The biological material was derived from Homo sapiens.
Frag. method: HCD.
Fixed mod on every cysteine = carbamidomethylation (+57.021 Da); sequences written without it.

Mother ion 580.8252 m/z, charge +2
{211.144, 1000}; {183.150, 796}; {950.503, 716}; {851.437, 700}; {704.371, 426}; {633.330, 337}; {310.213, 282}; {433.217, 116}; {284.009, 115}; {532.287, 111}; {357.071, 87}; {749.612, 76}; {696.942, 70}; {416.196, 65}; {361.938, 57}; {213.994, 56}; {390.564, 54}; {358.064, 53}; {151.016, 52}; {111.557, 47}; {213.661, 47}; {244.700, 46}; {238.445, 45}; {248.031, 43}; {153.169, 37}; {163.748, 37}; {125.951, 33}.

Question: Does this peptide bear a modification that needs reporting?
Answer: Negative.

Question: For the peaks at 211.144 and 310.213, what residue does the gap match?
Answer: A residue mass of 99.068, that of valine (V), matches the observed gap of 99.069.

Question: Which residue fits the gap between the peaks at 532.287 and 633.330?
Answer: The peaks are 101.043 apart, matching threonine (T) with residue mass 101.048.

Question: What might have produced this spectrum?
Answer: PLVFATVGSNR - very high

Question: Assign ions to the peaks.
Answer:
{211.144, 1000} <b2>; {183.150, 796} <a2>; {950.503, 716} <y9>; {851.437, 700} <y8>; {704.371, 426} <y7>; {633.330, 337} <y6>; {310.213, 282} <b3>; {433.217, 116} <y4>; {284.009, 115} <?>; {532.287, 111} <y5>; {357.071, 87} <?>; {749.612, 76} <?>; {696.942, 70} <?>; {416.196, 65} <y4-17>; {361.938, 57} <?>; {213.994, 56} <?>; {390.564, 54} <?>; {358.064, 53} <?>; {151.016, 52} <?>; {111.557, 47} <?>; {213.661, 47} <?>; {244.700, 46} <?>; {238.445, 45} <?>; {248.031, 43} <?>; {153.169, 37} <?>; {163.748, 37} <?>; {125.951, 33} <?>.

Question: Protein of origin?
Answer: Polycomb protein EED (EED, O75530), residues 110 to 120.